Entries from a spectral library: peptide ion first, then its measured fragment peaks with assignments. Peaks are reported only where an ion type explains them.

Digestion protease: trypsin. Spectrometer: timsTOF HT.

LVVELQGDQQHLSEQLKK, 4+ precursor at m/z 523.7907
[441.268,67] b4
[513.600,102] y13 3+
[611.341,63] y10-NH3 2+
[611.844,93] y10-NH3 2+ M+1
[619.847,73] y10 2+
[668.354,133] y11-H2O 2+
[732.422,196] y6
[845.504,67] y7
[982.576,178] y8
[1353.719,297] y11
[1410.741,999] y12
[1520.799,120] y13-H2O
[1521.764,428] y13-NH3
[1538.800,380] y13
[1651.878,402] y14
[1762.915,134] y15-H2O
[1780.925,203] y15
Match probability: 99%

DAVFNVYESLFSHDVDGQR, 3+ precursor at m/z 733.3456
[457.211,112] y8 2+
[530.741,76] y9 2+
[574.295,90] y5
[629.286,97] b6-NH3
[689.324,86] y6
[695.320,168] y12 2+
[776.853,415] y13 2+
[913.412,87] y8
[1552.708,590] y13
[1651.773,426] y14
[1765.819,790] y15
[1912.881,999] y16
Match probability: 99%

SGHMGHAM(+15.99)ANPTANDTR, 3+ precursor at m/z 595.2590
[264.106,23] b3-H2O
[413.156,43] b4
[499.213,16] PTAND internal
[505.237,22] y4
[554.226,29] b11 2+
[576.273,74] y5
[589.250,83] prec-H2O 3+
[589.266,17] y11 2+
[604.754,15] b12 2+
[607.239,22] b6
[677.326,31] y6
[678.274,87] b7
[774.374,273] y7
[825.317,42] b8
[888.418,28] y8
[896.350,40] b9
[982.391,38] a10
[993.376,32] b10-NH3
[1010.390,181] b10
[1502.645,46] y14
[1639.708,65] y15
[1783.765,999] prec
Match probability: 99%

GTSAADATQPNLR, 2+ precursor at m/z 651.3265
[299.136,112] b4-H2O
[317.150,66] b4
[370.169,137] b5-H2O
[388.184,112] b5
[485.194,88] b6-H2O
[493.252,77] y9 2+
[499.301,999] y4
[503.210,175] b6
[556.233,127] b7-H2O
[563.788,79] y11-NH3 2+
[574.249,197] b7
[613.809,59] y12-H2O 2+
[627.360,404] y5
[642.324,277] prec-H2O 2+
[642.812,59] prec-NH3 2+
[675.287,46] b8
[710.386,69] y6-H2O
[728.403,835] y6
[785.345,112] b9-H2O
[799.443,541] y7
[803.349,122] b9
[914.473,937] y8
[985.507,588] y9
[1056.539,70] y10
[1143.580,158] y11
[1301.645,429] prec
Match probability: 99%

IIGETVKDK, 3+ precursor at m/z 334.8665
[262.139,148] y2
[270.108,34] GET-H2O internal
[288.118,97] GET internal
[343.200,86] VKD internal
[351.194,112] y6-H2O 2+
[372.226,100] y3-H2O
[390.236,475] y3
[444.248,58] TVKD internal
[489.301,198] y4
[572.345,98] y5-H2O
[590.353,293] y5
[701.385,154] y6-H2O
[719.393,145] y6
[758.407,108] y7-H2O
[776.417,999] y7
[889.501,78] y8
Match probability: 99%

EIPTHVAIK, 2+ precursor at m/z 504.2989
[331.237,25] y3
[336.165,17] PTH internal
[374.227,20] y7-H2O 2+
[430.297,12] y4
[435.236,40] PTHV internal
[506.274,92] PTHVA internal
[567.361,105] y5
[619.359,67] PTHVAI internal
[659.344,15] b6-H2O
[668.409,97] y6
[747.449,21] y7-H2O
[765.464,999] y7
Match probability: 99%